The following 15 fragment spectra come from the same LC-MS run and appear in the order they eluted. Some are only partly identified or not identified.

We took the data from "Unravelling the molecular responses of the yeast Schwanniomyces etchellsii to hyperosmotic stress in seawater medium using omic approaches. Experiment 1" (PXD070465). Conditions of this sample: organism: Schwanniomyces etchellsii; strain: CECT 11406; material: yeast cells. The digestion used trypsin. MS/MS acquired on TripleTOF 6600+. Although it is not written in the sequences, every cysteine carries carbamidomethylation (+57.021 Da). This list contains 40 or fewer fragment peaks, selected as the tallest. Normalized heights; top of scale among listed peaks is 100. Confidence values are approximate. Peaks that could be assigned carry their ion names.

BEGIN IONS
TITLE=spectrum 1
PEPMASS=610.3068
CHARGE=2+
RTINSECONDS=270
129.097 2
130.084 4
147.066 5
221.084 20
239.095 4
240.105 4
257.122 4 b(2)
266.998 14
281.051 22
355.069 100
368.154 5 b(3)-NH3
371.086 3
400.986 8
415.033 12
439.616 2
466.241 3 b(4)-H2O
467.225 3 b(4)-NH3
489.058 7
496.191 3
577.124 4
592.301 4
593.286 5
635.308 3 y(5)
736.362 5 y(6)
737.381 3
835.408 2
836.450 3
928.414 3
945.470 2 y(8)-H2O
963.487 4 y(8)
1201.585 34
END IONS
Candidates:
#1 QQQVTTYSHK (confidence 0.90)

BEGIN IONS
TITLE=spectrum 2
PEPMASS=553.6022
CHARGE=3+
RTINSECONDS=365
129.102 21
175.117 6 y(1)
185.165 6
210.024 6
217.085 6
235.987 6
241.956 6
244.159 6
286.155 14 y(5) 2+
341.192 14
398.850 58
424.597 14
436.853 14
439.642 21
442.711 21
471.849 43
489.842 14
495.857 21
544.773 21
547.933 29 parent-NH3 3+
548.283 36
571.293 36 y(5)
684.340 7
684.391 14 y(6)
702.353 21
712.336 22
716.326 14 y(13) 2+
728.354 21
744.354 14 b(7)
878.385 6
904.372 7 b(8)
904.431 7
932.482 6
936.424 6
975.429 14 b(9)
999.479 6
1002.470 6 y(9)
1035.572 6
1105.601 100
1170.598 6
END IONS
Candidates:
#1 KVNADESCALGTTHR (confidence 0.99)

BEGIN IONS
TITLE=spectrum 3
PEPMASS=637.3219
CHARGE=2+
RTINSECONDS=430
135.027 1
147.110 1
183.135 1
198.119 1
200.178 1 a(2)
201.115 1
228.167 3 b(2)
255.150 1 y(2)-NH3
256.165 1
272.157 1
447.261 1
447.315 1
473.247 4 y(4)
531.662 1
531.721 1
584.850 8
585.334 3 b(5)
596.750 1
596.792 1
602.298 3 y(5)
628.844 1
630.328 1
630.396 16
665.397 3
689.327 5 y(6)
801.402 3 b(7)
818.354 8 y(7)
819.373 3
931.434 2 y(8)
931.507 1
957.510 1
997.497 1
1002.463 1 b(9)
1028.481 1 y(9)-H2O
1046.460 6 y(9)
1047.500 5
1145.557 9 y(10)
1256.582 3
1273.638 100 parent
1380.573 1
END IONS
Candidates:
#1 KVDLESESNPR (confidence 0.99)

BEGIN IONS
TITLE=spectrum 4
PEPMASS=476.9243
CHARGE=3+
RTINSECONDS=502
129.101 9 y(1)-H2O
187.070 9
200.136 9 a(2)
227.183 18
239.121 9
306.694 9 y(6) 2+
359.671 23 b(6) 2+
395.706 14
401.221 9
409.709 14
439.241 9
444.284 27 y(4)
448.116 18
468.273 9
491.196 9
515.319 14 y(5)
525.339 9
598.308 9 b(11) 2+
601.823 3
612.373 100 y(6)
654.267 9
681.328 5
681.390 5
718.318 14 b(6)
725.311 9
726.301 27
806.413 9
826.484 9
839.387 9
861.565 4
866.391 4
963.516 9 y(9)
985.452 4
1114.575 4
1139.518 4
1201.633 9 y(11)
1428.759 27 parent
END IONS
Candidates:
#1 NLHTHDVPAPISK (confidence 0.99)

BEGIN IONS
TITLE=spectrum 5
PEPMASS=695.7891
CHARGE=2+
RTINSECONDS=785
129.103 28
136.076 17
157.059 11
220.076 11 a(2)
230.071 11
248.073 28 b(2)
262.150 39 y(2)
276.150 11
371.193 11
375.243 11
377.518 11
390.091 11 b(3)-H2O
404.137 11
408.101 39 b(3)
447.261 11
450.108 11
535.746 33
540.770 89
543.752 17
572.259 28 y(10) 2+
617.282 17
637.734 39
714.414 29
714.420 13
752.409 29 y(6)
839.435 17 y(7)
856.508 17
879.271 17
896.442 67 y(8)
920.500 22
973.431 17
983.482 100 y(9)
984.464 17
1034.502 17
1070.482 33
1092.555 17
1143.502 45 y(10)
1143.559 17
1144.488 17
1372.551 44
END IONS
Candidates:
#1 CSCSGSTFEISR (confidence 0.99)

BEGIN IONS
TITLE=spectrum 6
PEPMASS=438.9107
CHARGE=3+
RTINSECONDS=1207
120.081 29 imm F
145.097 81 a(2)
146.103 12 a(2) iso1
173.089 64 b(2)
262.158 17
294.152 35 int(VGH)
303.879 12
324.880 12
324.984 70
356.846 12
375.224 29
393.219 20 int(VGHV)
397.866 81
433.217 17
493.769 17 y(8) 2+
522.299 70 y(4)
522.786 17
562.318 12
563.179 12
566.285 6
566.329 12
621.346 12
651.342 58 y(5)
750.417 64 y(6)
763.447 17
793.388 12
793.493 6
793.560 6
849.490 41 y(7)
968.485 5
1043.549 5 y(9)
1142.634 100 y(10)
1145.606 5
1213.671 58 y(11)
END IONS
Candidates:
#1 TAVGHVVEFISR (confidence 0.99)

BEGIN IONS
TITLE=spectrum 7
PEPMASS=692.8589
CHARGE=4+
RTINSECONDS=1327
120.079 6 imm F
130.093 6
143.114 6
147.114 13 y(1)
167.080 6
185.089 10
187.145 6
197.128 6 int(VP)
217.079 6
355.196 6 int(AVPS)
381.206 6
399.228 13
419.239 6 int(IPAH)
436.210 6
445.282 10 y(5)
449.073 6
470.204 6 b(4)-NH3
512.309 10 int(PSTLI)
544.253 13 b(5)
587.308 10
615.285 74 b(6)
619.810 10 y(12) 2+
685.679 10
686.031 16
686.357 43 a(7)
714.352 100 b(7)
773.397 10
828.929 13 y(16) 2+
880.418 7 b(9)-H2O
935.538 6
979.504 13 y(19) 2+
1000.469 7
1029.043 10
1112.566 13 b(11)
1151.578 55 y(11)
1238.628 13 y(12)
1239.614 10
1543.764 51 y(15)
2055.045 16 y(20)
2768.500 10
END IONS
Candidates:
#1 RQSDGAVPSTLIPAHSPYGNQFGAGIK (confidence 0.90)

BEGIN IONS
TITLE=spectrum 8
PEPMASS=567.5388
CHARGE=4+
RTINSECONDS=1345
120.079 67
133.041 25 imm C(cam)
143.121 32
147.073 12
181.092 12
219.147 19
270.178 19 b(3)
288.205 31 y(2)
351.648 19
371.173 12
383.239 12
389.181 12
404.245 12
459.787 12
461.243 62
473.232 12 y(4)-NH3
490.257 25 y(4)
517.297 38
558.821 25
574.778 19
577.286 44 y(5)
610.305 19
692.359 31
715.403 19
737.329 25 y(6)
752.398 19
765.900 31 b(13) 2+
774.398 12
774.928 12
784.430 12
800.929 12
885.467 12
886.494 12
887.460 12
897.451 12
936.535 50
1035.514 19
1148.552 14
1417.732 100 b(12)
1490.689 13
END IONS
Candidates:
#1 GLVLLDKERYDDLCSSDIR (confidence 0.90)

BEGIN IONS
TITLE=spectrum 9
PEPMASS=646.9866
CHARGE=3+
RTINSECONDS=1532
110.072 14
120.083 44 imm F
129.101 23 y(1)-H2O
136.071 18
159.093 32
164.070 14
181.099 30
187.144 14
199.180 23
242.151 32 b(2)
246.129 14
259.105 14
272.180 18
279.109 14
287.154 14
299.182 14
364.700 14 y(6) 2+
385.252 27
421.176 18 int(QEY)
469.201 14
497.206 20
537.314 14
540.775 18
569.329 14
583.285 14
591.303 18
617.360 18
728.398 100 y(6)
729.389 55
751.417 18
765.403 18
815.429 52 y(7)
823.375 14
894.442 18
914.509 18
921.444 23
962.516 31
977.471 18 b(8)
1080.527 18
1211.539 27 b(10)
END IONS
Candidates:
#1 IQEYSLDQFSPENQLK (confidence 0.90)

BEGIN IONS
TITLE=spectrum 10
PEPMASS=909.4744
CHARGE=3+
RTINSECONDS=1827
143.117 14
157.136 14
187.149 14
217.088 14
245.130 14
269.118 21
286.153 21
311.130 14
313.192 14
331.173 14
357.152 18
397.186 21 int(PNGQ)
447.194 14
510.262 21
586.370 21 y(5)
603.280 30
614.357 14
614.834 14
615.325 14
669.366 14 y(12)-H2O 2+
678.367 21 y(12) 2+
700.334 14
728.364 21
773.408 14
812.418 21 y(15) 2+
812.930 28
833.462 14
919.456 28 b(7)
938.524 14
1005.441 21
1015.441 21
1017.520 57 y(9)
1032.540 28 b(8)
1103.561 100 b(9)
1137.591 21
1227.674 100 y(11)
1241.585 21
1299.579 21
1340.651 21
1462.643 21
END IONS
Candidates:
#1 VHCVLYFLAPNGQPLSQTDVQALR (confidence 0.90)

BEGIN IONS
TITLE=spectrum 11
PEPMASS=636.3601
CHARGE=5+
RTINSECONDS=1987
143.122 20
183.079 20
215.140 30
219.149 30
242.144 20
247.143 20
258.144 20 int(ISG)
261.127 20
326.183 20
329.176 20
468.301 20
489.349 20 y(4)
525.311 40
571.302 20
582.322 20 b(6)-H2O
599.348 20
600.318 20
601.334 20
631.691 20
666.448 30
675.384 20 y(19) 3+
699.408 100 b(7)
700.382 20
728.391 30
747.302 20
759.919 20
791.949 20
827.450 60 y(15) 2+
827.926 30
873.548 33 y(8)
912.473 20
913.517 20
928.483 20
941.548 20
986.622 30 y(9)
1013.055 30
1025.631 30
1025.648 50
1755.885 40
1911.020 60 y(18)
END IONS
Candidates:
#1 LKGSDVVIGALTISGLAQTDDHIAAIETLKK (confidence 0.60)

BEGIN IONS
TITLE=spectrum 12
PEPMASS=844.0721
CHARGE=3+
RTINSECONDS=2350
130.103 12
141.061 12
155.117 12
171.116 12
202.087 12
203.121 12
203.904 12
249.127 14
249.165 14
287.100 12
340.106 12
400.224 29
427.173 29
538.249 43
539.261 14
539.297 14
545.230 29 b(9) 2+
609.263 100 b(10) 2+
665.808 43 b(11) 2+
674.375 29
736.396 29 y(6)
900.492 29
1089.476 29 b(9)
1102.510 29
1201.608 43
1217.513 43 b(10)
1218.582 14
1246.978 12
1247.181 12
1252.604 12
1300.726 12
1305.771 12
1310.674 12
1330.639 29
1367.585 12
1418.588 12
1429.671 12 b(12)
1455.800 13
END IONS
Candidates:
#1 TETHIFDMNQLVSDYVVDTFR (confidence 0.90)

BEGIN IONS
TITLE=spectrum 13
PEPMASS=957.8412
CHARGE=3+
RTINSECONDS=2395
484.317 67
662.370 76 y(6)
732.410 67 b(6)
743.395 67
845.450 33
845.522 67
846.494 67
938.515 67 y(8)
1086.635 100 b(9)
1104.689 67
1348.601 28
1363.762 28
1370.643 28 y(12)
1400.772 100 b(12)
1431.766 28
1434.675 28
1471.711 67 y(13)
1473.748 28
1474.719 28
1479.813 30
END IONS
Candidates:
#1 LDRLAYLLQLSNTESESYISELVSK (confidence 0.90)

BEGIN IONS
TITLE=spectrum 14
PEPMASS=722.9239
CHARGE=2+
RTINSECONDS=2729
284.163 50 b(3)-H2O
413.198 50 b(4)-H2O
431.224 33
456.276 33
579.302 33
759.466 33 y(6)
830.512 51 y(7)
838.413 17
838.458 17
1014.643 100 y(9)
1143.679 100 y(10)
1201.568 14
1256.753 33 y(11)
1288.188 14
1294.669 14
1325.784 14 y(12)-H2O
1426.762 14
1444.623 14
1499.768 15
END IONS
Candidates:
#1 TSLEALALSWILK (confidence 0.90)

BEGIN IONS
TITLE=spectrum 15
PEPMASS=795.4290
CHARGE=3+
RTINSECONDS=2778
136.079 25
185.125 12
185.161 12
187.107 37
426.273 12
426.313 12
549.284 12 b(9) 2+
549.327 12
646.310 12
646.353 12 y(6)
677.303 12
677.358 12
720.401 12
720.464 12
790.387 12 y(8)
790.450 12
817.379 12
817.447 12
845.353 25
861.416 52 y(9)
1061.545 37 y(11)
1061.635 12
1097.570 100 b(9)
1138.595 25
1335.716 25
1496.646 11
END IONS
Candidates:
#1 EQHALIYEILLSIASGGVEDVK (confidence 0.60)